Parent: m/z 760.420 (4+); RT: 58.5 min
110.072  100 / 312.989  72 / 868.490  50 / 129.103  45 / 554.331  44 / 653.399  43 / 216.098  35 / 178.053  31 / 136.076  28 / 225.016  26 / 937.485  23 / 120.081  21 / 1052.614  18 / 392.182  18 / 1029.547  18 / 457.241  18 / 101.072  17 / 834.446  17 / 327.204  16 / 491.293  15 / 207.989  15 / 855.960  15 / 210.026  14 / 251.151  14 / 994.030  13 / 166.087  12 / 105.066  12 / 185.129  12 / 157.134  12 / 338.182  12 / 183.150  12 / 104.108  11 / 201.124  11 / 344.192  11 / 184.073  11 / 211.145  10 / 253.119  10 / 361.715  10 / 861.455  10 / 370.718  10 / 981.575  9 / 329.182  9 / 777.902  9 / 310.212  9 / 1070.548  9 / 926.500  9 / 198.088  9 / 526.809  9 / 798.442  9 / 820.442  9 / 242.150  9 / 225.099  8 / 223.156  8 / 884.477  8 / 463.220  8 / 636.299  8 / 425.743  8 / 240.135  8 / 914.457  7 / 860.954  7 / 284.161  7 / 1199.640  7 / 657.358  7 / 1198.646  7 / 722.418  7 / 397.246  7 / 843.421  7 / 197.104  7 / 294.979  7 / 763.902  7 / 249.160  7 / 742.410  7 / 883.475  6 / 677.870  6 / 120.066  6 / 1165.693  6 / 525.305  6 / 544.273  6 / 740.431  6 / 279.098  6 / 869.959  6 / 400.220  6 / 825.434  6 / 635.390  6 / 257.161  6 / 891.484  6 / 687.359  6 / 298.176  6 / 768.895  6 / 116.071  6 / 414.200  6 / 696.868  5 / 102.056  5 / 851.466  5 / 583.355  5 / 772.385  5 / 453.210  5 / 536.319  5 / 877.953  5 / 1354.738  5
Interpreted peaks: 101.072 is Imm-Q, 102.056 is y1-H2O+, 110.072 is Imm-H, 120.066 is y1+, 136.076 is Imm-Y, 157.134 is internal LA-CO, 183.150 is internal PL-CO, 185.129 is internal LA, 197.104 is internal SH-CO, 198.088 is internal QS-H2O, 201.124 is internal LS, 211.145 is internal PL, 216.098 is internal QS, 223.156 is internal HI-CO, 225.099 is internal SH, 240.135 is b2-NH3+, 242.150 is internal QL, 251.151 is internal HI, 257.161 is b2+, 279.098 is internal YD, 298.176 is internal SPL, 310.212 is internal PLV, 327.204 is b6++, 329.182 is y6++, 338.182 is internal LSH, 344.192 is b3+, 361.715 is b7-H2O++, 370.718 is b7++, 392.182 is internal LYD, 397.246 is internal SPLV, 400.220 is y12+++, 414.200 is internal DIQG, 425.743 is b8-H2O++, 453.210 is internal DLSH, 457.241 is y4+, 463.220 is internal ALYD, 491.293 is b9++, 525.305 is internal PLVSQ, 526.809 is b10++, 536.319 is b5-H2O+, 544.273 is y5+, 554.331 is b5+, 583.355 is b11++, 635.390 is b6-H2O+, 653.399 is b6+, 657.358 is y6+, 677.870 is y14++, 722.418 is b7-H2O+, 740.431 is b7+, 772.385 is y7+, 798.442 is y16++, 843.421 is y8+, 851.466 is b8-NH3+, 855.960 is y17++, 868.490 is b8+, 914.457 is y9+, 937.485 is y18++, 981.575 is b9+, 994.030 is y19++, 1029.547 is y20++, 1052.614 is b10+, 1070.548 is y11+, 1165.693 is b11+, 1198.646 is y12+, 1199.640 is y12+ isotope, 1354.738 is y14+
Assignment: KQSPLVSQLALYDIQGVKGVAADLSHIST - 0.99
Elemental formula: C135H224N36O43
Calculated monoisotopic mass: 3037.6448 Da
Backbone bonds with an ion: 21 of 28
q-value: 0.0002
Precursor neutral mass: 3037.651 Da

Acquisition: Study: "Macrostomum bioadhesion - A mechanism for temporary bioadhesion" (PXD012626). Sampled organism(s): Macrostomum lignano. Cleavage enzyme: Lys-N. Note that the data were acquired on Q Exactive with HCD fragmentation.